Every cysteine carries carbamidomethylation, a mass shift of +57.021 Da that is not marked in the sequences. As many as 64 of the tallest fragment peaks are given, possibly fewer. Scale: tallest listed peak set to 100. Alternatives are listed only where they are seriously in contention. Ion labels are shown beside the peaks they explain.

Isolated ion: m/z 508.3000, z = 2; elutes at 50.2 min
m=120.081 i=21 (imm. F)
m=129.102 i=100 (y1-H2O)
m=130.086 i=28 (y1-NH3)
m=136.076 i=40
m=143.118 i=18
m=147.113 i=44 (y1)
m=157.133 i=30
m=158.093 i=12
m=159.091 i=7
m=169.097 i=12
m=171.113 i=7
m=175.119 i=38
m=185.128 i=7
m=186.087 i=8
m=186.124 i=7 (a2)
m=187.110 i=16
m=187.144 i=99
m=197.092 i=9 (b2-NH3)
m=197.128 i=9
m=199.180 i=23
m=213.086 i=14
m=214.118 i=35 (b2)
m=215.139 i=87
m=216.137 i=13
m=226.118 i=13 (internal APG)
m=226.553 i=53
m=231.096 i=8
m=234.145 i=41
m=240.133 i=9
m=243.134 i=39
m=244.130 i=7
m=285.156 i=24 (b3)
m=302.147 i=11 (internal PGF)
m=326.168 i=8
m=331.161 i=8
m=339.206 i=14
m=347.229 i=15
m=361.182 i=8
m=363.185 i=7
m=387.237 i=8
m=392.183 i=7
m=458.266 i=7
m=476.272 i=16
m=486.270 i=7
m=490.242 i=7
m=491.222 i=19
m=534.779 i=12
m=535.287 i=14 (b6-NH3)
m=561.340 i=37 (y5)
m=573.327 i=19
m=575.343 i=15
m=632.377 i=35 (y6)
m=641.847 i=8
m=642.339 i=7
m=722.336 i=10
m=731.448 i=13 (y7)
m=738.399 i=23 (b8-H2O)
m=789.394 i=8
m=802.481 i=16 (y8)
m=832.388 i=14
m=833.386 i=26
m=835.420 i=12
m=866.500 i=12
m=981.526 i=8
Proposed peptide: VNAVAPGFIK, 99%
Mods: none | Chemical formula: C48H78N12O12 | Error: -0.8 ppm | Intensity explained: 33% | Protein: Ketoreductase domain-containing protein (Ferpe_0221, H9UA29) | Taxon: Fervidobacterium pennivorans | Precursor neutral mass: 1014.585 Da | Stretches of unproven order: V1-N2, P6-I9
Looks chimeric with: LETISDKYVELSK (3+), giving 234.145: y2; 243.134: b2; 347.229: y3; 476.272: y4; 575.343: y5; 866.500: y7; 981.526: y8

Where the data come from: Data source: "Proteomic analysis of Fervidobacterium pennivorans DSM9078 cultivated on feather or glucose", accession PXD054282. Sampled organism(s): Fervidobacterium pennivorans DSM 9078. Sample conditions: strain: DSM 9078; genome: CP003260. Cleaved with trypsin. The mass spectrometer used for acquisition was Orbitrap Exploris 480.